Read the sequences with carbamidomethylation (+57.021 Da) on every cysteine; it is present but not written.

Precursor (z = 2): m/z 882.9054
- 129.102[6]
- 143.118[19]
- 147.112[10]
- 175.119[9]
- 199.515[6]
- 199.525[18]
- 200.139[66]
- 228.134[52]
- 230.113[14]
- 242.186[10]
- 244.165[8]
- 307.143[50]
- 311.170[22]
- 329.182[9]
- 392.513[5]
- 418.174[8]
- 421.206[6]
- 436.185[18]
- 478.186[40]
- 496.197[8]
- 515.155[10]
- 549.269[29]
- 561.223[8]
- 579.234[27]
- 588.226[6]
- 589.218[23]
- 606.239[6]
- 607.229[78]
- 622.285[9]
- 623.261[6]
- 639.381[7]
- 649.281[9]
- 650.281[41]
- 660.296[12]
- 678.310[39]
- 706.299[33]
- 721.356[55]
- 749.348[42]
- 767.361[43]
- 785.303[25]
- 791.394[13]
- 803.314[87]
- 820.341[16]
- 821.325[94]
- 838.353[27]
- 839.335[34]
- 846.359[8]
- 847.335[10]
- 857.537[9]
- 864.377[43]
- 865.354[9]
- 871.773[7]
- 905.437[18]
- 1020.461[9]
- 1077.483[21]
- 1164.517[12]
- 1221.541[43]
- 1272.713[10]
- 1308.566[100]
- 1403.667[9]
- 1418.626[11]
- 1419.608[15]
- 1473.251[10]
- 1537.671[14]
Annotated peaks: [(147.112, "y1 +K"), (307.143, "y2 +C"), (436.185, "y3 +E"), (549.269, "y4 +L"), (678.310, "y5 +E"), (791.394, "y6 +L"), (905.437, "y7 +N"), (1020.461, "y8 +D"), (1077.483, "y9 +G"), (1164.517, "y10 +S"), (1221.541, "y11 +G"), (1308.566, "y12 +S"), (1537.671, "y14 +TQ"), (228.134, "b2 +NL"), (329.182, "b3 +T"), (129.102, "y1-H2O"), (418.174, "y3-H2O"), (660.296, "y5-H2O"), (1418.626, "y13-H2O"), (1419.608, "y13-NH3"), (311.170, "b3-H2O"), (200.139, "a2")]
Candidate: NLTQSGSGDNLELECK, probability 99%
PTMs: only the fixed ones
Chemical formula: C70H117N21O30S
Calculated mass: 1763.7996 Da
Share of listed intensity explained: 38%
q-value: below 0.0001
From protein: Putative rhoptry associated membrane antigen (A0A3Q0KHA7)
Position in protein: 80-95
Neutral mass: 1763.796 Da

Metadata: The sample material stems from Schistosoma mansoni. Reanalysis of shotgun proteomics data from dissected esophageal fragments of adult Schistosoma mansoni worms, aimed at characterising esophageal gland proteins (such as MEG proteins) as potential vaccine antigens. The original design compared esophageal fragments with the posterior male body as a reference proteome. The digestion used trypsin. Spectra from Q Exactive HF.